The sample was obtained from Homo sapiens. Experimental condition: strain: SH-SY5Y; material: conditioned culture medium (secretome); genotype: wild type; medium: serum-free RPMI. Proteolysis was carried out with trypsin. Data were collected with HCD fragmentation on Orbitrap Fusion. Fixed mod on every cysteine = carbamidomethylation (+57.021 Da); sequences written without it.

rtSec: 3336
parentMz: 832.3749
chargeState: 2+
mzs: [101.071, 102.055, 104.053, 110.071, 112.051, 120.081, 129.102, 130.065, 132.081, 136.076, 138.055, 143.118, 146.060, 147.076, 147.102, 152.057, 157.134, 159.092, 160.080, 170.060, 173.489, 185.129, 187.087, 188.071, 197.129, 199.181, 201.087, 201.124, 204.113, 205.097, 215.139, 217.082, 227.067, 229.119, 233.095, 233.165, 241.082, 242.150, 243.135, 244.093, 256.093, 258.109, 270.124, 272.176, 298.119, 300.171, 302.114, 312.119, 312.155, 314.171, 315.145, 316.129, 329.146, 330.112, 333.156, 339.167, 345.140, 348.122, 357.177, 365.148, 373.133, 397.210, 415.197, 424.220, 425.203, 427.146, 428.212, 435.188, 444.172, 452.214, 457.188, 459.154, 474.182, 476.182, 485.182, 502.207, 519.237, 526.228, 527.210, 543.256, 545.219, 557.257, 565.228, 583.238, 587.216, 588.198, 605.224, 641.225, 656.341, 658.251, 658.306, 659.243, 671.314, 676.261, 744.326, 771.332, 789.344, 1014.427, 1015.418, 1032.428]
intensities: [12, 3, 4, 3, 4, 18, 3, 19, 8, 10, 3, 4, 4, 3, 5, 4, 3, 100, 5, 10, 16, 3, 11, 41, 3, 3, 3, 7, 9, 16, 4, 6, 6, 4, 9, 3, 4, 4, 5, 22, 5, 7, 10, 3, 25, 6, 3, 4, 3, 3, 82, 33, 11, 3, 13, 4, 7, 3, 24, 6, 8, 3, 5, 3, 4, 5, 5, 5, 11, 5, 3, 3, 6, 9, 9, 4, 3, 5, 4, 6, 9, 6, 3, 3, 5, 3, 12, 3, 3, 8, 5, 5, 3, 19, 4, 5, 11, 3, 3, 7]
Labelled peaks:
y(1) +W: 205.10
y(2) +Q: 333.16
y(3) +W: 519.24
b(2) +MT: 233.10
b(3) +D: 348.12
b(4) +Q: 476.18
b(5) +E: 605.22
b(6) +A: 676.26
b(7) +I: 789.34
b(9) +QD: 1032.43
y(1)-H2O: 187.09
y(2)-H2O: 315.15
y(2)-NH3: 316.13
y(3)-NH3: 502.21
b(3)-H2O: 330.11
b(4)-NH3: 459.15
b(5)-H2O: 587.22
b(5)-NH3: 588.20
b(6)-H2O: 658.25
b(7)-H2O: 771.33
b(9)-H2O: 1014.43
int(EAI): 314.17
int(QEA): 329.15
int(TDQ): 345.14
int(IQD): 357.18
int(DQE): 373.13
int(DLW): 415.20
int(AIQD): 428.21
int(DQEA): 444.17
int(TDQE): 474.18
int(QDLW): 543.26
Imm-Q: 101.07
Imm-E: 102.06
Imm-M: 104.05
Imm-W: 159.09
What it could be:
#1 MTDQEAIQDLWQW [99%]
PTMs: none | Formula: C74H106N18O24S | Precursor error: +0.3 ppm | Share of listed intensity explained: 53% | Observed mass: 1662.735 Da